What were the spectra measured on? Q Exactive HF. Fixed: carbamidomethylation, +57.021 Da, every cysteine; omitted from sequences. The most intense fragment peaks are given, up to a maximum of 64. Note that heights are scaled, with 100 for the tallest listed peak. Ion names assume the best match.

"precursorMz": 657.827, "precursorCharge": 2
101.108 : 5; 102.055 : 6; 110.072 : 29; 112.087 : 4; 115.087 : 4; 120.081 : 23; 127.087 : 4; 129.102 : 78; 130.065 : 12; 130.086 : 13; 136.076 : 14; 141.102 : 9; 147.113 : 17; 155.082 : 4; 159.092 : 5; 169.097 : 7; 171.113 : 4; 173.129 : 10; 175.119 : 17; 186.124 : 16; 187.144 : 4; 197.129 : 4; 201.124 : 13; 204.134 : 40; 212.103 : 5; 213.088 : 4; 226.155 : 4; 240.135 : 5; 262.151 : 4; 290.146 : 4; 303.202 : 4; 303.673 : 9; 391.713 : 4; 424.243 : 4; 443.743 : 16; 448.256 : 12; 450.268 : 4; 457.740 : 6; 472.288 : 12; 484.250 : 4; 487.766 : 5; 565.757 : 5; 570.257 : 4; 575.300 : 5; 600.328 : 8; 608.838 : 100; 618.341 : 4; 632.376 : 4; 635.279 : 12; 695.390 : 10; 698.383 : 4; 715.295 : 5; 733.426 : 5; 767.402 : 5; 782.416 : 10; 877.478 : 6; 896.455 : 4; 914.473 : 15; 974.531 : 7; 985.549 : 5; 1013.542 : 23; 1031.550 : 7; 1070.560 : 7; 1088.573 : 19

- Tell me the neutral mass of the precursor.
  1313.639 Da, calculated as (m/z − 1.00728) × 2.

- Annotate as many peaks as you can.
  m/z 147.113: y(1) +K
m/z 204.134: y(2) +G
m/z 303.202: y(3) +V
m/z 450.268: y(4) +F
m/z 186.124: b(2) +KG
m/z 484.250: b(6)
m/z 698.383: b(8) +TL
m/z 129.102: y(1)-18
m/z 130.086: y(1)-17
m/z 632.376: y(6)-98
m/z 733.426: y(7)-98
m/z 877.478: y(9)-98
m/z 974.531: y(10)-98
m/z 487.766: y(10)-98^2
m/z 1031.550: y(11)-98
m/z 1088.573: y(12)-98
m/z 169.097: b(2)-17
m/z 767.402: b(9)-98
m/z 914.473: b(10)-98
m/z 457.740: b(10)-98^2
m/z 1013.542: b(11)-98
m/z 1070.560: b(12)-98
m/z 101.108: a(1)
m/z 608.838: prec-98^2
m/z 127.087: int(GP-28)
m/z 155.082: int(GP)
m/z 212.103: int(GGP)
m/z 120.081: imm F

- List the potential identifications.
  - KGGPGSTLS(ph)FVGK [probable, 95%]

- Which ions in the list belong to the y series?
  y1, y2, y3 and y4.

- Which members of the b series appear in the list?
  b2, b6 and b8.

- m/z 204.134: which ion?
  What appears at m/z 204.134 is y(2), namely the last 2 residues (GK), charge 1+.